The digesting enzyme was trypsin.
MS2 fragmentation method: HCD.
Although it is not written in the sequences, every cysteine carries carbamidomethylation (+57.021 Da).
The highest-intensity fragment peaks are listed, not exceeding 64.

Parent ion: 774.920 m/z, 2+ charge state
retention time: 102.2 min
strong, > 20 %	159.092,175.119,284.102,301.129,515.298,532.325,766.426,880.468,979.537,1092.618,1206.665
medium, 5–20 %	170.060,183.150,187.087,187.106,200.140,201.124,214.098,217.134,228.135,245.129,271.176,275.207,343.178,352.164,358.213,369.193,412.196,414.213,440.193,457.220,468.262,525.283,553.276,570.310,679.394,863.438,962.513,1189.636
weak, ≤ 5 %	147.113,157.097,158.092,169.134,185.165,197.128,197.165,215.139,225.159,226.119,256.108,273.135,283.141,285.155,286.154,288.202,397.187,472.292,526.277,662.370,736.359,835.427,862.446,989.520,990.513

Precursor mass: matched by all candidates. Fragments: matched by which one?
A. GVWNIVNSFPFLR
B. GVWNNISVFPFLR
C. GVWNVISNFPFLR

Option A.

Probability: 99%
Peaks accounted for: 157.097 [b2+], 158.092 [y1-NH3+], 159.092 [immonium W], 175.119 [y1+], 200.140 [NI-CO internal], 217.134 [FP-CO internal], 228.135 [NI internal], 245.129 [FP internal], 271.176 [y2-NH3+], 273.135 [WN-CO internal], 286.154 [VW internal], 288.202 [y2+], 301.129 [WN internal], 343.178 [b3+], 358.213 [PFL internal], 414.213 [WNI internal], 440.193 [b4-NH3+], 457.220 [b4+], 515.298 [y4-NH3+], 532.325 [y4+], 553.276 [b5-NH3+], 570.310 [b5+], 662.370 [y5-NH3+], 679.394 [y5+], 766.426 [y6+], 863.438 [y7-NH3+], 880.468 [y7+], 962.513 [y8-NH3+], 979.537 [y8+], 1092.618 [y9+], 1189.636 [y10-NH3+], 1206.665 [y10+]